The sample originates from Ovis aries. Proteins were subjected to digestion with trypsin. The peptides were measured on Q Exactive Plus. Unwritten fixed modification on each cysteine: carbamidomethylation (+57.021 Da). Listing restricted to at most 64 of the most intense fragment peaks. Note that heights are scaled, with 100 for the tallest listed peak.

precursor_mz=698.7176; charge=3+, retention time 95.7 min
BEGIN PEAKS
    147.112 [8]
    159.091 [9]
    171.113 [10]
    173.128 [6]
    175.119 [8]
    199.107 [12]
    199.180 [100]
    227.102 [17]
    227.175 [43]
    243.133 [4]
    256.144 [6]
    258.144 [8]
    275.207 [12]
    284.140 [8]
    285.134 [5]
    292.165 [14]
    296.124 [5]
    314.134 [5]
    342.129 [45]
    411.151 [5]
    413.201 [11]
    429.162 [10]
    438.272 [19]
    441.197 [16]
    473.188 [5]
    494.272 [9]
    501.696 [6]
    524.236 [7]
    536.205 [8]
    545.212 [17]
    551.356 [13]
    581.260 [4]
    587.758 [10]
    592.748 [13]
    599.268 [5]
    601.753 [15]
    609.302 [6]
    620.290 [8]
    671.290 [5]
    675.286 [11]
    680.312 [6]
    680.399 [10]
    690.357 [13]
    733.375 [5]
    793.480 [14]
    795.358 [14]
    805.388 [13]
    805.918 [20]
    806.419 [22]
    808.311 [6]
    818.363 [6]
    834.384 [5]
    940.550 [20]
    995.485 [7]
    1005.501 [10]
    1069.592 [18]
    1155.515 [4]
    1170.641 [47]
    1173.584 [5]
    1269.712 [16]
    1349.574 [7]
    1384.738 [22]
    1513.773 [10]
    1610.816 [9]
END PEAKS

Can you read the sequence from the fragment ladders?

Precursor record: m/z 698.7176 | charge 3+ | neutral mass 2093.131 Da.

Reading the y ions from the C-terminus, with water plus a proton (19.018) as the start:
y1 147.112: +128.094 = K
y2 275.207: +128.095 = K
y3 438.272: +163.065 = Y
y4 551.356: +113.084 = L/I
y5 680.399: +129.043 = E
y6 793.480: +113.081 = L/I
y7 940.550: +147.070 = F
y8 1069.592: +129.042 = E
y9 1170.641: +101.049 = T
y10 1269.712: +99.071 = V
y11 1384.738: +115.026 = D
y12 1513.773: +129.035 = E
y13 1610.816: +97.043 = P
Step from the final y ion to the whole peptide (MH+): 483.32 = a stretch of undetermined residues

From these steps alone: [483.32]PEDVTEFLELYKK. Any L could be I.

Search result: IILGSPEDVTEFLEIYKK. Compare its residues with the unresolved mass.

IILGS weighs 483.306, for the gap of 483.32.
Peptide mass: 2093.130 Da (calculated).

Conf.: confident, 99%
Assigned peaks: {"147.112": "y1", "171.113": "internal LG", "199.107": "internal PE-28", "199.180": "a2", "227.102": "internal PE", "227.175": "b2", "243.133": "internal LE", "258.144": "internal LGS", "275.207": "y2", "292.165": "internal YK", "296.124": "internal SPE-18", "314.134": "internal SPE", "342.129": "internal PED", "429.162": "internal SPED", "438.272": "y3", "441.197": "internal PEDV", "551.356": "y4", "671.290": "internal PEDVTE", "680.399": "y5", "793.480": "y6", "805.918": "y13^2+", "806.419": "y13^2+ isotope", "940.550": "y7", "1069.592": "y8", "1170.641": "y9", "1269.712": "y10", "1384.738": "y11", "1513.773": "y12", "1610.816": "y13"}